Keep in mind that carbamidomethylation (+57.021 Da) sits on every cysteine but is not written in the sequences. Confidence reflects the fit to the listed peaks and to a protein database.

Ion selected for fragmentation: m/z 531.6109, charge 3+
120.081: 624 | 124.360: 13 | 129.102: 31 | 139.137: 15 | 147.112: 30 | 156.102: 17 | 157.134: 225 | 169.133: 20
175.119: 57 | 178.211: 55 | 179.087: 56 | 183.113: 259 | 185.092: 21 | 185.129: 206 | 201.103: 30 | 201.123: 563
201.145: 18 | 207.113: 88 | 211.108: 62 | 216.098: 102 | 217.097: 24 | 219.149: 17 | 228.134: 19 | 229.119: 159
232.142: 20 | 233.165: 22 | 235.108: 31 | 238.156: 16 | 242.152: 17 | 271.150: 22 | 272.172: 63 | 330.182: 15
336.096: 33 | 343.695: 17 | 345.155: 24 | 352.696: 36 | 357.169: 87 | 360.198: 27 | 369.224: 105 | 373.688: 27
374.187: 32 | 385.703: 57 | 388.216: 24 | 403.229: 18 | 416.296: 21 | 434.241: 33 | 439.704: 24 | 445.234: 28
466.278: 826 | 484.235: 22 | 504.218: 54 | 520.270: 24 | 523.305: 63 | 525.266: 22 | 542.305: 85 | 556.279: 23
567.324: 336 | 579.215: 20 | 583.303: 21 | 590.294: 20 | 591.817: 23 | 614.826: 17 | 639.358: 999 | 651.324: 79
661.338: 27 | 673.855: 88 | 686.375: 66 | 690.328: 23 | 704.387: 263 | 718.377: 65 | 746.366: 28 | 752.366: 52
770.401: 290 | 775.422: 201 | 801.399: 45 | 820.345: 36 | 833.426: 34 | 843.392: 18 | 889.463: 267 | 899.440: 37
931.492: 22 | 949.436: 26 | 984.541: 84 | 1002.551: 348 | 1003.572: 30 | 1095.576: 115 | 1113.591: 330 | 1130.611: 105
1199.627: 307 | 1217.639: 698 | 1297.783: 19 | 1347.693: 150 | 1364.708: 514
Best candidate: EVFSQLNAHTPPPR, probability 99%
Calculated mass: 1591.8107 Da; Precursor error: +0.1 ppm; Intensity explained: 64%; Bonds covered: 12 of 13; Source protein: Mesoderm induction early response protein 1 (LOC113497280, A0A7E5VWS5); Observed mass: 1591.811 Da; Residues the ladder does not order: E1-V2
Fragment annotation:
120.081  immonium F
175.119  y1
201.123  a2
207.113  int(FS-CO)
211.108  b2-H2O
216.098  int(SQ)
217.097  int(FS-H2O)
228.134  int(LN)
229.119  b2
235.108  int(FS)
242.152  int(QL)
272.172  y2
343.695  y6-H2O^2
352.696  y6^2
369.224  y3
388.216  y7^2
445.234  y8^2
466.278  y4
567.324  y5
661.338  b12^2
673.855  y12-H2O^2
686.375  y6-H2O
704.387  y6
775.422  y7
889.463  y8
984.541  y9-H2O
1002.551  y9
1113.591  y10-NH3
1130.611  y10
1199.627  y11-H2O
1217.639  y11
1347.693  y12-NH3
1364.708  y12

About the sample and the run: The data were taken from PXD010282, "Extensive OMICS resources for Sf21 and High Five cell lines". Organisms in this study: Spodoptera frugiperda and Trichoplusia ni. Proteogenomic resource study building genome assemblies and gene predictions for the insect cell lines Sf21 (Spodoptera frugiperda) and High Five (Trichoplusia ni). Deep proteomes of each cell line were acquired to validate predicted genes; there is no experimental treatment. The sample: strain: High Five; material: cells; extract: tryptic peptides, high pH reversed-phase prefractionated; method: MaxQuant Andromeda peak list, HCD FTMS. The enzyme used for digestion was trypsin. Processing: isotope clusters collapsed and converted to charge 1; other peaks left as measured.